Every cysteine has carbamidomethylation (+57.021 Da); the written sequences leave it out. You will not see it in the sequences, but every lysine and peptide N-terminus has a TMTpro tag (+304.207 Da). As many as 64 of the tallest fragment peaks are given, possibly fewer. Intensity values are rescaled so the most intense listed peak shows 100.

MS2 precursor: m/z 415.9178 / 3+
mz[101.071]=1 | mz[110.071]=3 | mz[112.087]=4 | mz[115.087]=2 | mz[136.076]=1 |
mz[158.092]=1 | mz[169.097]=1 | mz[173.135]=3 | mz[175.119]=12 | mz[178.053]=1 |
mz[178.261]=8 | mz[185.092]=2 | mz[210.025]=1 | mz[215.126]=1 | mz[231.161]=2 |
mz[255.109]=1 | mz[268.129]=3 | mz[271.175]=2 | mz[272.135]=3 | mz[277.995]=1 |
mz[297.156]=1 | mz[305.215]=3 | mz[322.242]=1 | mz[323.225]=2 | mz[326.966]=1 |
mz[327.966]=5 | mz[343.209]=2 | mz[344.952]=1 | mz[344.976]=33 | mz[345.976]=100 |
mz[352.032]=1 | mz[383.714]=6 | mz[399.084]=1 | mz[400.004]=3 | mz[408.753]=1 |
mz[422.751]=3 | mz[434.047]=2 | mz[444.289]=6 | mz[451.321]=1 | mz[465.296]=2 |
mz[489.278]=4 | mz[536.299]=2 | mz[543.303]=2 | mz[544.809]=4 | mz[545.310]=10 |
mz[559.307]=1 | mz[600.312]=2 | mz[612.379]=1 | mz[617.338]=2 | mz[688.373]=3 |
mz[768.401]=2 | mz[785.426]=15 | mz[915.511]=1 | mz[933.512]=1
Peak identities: y(1) +R = 175.119; y(4) +SIN = 489.278; y(5) +Q = 617.338; y(6) +A = 688.373; y(7) +P = 785.426; b(1)++ +R = 231.161; b(5)++ = 422.751; y(1)-NH3 = 158.092; y(2)-NH3 = 272.135; y(5)-NH3 = 600.312; y(7)-NH3 = 768.401; b(2)-NH3++ = 271.175; b(3)-NH3 = 612.379; imm(Q) = 101.071; imm(R-NH3) = 112.087; intact tag = 305.215
Candidate: RPAQSINR [0.99]
Modified residues: only the fixed ones
Monoisotopic mass: 1244.7274 Da
Mass error: +3.3 ppm
Explained intensity: 22%
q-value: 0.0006
Protein match: THO complex subunit 4 (Alyref, O08583)
Position in protein: 189-196
Taxon: Mus musculus

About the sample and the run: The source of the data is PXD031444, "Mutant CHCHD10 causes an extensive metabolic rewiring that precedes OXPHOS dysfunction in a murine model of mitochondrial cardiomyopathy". Derived from Mus musculus. Protease for the digest: trypsin. Acquisition: HCD on Orbitrap Fusion Lumos.